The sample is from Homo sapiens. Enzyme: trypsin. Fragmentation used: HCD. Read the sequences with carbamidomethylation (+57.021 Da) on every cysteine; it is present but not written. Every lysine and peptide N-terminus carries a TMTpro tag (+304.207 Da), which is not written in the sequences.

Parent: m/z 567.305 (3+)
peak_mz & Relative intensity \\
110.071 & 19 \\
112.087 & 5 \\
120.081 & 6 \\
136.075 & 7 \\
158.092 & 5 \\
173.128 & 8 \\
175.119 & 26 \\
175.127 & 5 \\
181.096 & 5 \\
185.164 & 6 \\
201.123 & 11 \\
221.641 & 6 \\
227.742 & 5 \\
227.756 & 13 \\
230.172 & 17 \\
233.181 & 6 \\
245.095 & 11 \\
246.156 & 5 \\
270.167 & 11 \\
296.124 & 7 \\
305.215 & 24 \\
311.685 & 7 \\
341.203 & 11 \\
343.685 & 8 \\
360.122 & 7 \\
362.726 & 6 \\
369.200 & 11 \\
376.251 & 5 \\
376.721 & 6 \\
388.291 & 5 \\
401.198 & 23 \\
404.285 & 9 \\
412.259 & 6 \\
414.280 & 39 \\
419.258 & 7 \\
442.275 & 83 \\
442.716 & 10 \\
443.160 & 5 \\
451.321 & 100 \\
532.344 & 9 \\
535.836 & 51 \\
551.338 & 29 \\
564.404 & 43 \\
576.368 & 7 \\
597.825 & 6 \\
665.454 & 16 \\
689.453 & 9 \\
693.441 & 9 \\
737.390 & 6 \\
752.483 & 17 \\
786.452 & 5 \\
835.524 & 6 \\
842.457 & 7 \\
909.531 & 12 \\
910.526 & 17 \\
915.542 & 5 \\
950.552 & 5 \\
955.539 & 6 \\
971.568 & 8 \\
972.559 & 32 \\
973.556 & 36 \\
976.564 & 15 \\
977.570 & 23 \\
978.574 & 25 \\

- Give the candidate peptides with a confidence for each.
  HPM(ox)DM(ox)STIK [0.99]

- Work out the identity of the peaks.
  451.321 y1
564.404 y2
665.454 y3
752.483 y4
442.275 b1
221.641 b1++
270.167 b2++
343.685 b3++
401.198 b4++
835.524 y5-CH4SO
950.552 y6-CH4SO
737.390 b4-CH4SO
414.280 a1
360.122 int(PM(ox)D)
110.071 imm. H
305.215 whole tag

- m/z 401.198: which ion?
  m/z 401.198 is identified as b4++, representing the first 4 residues (HPMD), charge 2+.

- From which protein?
  Bromodomain-containing protein 4 (BRD4, O60885), residues 396 to 404.

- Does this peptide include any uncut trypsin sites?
  Missed cleavages: none.

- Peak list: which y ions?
  y1, y2, y3 and y4.